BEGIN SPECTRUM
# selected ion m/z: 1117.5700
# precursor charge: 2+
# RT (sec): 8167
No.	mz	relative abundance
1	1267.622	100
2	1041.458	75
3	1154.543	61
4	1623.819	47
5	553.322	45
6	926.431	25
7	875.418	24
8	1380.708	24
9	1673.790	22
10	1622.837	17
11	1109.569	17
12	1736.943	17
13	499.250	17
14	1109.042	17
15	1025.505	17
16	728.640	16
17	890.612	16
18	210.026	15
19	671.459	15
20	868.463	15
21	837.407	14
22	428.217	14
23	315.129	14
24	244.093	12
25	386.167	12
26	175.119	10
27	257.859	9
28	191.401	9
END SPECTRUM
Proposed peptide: AINEALNQLLIDEEDHAGLR
Assignment confidence: 99%
Other candidates: none
Mods: none | Calculated monoisotopic mass: 2233.1339 Da | Mass error: -3.8 ppm | Intensity explained: 69% | Bond coverage: 11 of 19 | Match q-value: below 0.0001 | From protein: Probable clathrin heavy chain 1 (chc-1, P34574) | Protein's organism: Caenorhabditis elegans | Observed mass: 2233.125 Da
Fragment assignments: 175.119 y1; 244.093 internal NE; 315.129 internal NEA; 428.217 b4; 499.250 b5; 553.322 y5; 837.407 b8-17; 868.463 y15^2+; 926.431 y8; 1025.505 y18^2+; 1041.458 y9; 1109.042 parent-17^2+; 1154.543 y10; 1267.622 y11; 1380.708 y12; 1622.837 y14

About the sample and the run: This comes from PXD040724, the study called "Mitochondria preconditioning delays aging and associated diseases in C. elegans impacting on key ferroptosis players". The sample analysed here came from Caenorhabditis elegans. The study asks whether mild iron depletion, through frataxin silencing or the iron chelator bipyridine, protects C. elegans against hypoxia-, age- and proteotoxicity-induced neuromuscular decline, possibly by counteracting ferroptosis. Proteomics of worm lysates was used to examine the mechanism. Conditions of this sample: material: whole worms; extract: tryptic digest of worm lysate. The protease used was trypsin. MS used: Q Exactive.